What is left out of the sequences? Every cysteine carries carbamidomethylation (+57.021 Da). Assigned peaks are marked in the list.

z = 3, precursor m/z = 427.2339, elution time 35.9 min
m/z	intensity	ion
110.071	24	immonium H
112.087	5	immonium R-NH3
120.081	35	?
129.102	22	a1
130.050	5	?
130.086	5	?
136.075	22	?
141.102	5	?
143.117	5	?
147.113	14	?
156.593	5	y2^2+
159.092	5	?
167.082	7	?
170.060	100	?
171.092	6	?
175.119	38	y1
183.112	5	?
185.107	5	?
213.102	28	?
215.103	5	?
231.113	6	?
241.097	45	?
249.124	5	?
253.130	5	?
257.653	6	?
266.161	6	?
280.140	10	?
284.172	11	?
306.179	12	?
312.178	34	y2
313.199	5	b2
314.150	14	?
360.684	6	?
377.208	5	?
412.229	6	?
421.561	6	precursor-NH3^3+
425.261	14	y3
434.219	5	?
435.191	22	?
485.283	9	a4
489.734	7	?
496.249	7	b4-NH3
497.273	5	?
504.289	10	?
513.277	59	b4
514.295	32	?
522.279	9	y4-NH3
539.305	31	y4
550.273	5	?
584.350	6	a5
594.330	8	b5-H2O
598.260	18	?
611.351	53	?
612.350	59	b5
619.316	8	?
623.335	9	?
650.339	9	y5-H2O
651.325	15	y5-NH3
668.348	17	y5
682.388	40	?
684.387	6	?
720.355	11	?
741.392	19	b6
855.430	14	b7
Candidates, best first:
1. (carb)-LRAEVENLHR (medium, 80%)
Measured neutral mass: 1278.680 Da

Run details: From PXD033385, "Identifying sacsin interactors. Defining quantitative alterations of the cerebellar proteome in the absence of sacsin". Species in the dataset: Homo sapiens and Mus musculus. Sample conditions: strain: C57BL/6; material: cerebellum; genotype: wild type; extract: whole tissue lysate (8 M urea); method: Orbitrap Exploris 480. Protease for the digest: trypsin. Fragmentation by HCD.